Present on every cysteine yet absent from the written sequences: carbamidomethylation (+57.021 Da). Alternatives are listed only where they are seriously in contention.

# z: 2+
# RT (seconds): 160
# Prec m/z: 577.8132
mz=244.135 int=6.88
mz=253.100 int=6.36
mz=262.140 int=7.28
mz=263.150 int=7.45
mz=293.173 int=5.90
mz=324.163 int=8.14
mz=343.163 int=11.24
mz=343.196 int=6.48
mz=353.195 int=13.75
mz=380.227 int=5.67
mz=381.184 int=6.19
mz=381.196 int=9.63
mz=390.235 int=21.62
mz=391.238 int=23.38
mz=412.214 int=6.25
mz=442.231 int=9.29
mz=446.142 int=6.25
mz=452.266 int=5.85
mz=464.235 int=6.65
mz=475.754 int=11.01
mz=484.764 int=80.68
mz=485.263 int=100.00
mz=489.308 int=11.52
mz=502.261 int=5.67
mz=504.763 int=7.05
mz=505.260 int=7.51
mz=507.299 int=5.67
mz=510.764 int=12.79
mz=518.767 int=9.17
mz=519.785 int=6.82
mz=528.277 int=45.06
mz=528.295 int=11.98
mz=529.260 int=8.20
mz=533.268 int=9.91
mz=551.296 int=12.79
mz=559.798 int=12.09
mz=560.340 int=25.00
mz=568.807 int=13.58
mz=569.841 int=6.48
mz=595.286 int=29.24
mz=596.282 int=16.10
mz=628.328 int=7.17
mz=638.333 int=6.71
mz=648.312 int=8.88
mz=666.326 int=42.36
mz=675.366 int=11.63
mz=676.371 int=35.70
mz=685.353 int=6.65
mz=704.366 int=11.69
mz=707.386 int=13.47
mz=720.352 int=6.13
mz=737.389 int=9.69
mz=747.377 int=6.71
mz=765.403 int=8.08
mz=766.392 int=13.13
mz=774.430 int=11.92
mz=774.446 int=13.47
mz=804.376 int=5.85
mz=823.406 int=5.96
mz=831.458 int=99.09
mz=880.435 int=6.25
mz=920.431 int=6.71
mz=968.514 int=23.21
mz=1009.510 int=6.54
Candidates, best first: {"VSHGVDAVKDK": "firm"}
Chemical formula: C49H83N15O17
Theoretical neutral mass: 1153.6091 Da
Share of listed intensity explained: 52%
Precursor neutral mass: 1153.612 Da
Peak labels: [(262.140, "y2"), (324.163, "b3"), (343.163, "int. GVDA"), (343.196, "int. VKD"), (353.195, "a4"), (381.184, "b4"), (390.235, "y3"), (475.754, "y9-18^2"), (484.764, "y9^2"), (489.308, "y4"), (504.763, "b10^2"), (505.260, "b10^2 13C"), (528.277, "y10^2"), (560.340, "y5"), (568.807, "precursor-18^2"), (595.286, "b6"), (648.312, "b7-18"), (666.326, "b7"), (675.366, "y6"), (747.377, "b8-18"), (765.403, "b8"), (774.430, "y7"), (831.458, "y8"), (968.514, "y9")]

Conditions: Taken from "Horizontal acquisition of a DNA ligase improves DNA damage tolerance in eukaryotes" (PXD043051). The sample material stems from Adineta vaga. Experimental condition: material: whole animal soluble protein extract. Proteins were proteolysed with trypsin. MS/MS acquired on timsTOF Pro.